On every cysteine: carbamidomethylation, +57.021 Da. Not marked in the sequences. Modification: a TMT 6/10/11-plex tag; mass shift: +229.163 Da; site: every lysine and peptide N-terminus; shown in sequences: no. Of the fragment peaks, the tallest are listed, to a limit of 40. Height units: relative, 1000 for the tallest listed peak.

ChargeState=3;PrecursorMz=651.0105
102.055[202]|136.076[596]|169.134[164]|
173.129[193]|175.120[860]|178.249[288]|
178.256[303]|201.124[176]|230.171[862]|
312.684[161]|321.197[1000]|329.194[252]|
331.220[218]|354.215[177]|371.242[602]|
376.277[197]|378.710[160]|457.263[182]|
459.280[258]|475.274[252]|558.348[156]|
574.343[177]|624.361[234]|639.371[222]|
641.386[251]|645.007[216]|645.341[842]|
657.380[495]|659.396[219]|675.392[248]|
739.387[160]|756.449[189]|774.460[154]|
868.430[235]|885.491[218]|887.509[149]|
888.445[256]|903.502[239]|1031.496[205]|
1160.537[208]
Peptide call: not identified
Measured neutral mass: 1950.010 Da

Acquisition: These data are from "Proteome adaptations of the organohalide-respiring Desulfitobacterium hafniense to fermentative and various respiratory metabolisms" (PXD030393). Organism of origin: Desulfitobacterium hafniense DCB-2. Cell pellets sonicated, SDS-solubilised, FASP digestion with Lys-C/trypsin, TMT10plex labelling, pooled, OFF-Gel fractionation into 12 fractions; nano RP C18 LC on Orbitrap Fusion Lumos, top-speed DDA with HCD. The proteins were cleaved with trypsin. Precursors were fragmented using HCD; instrument: Orbitrap Fusion Lumos.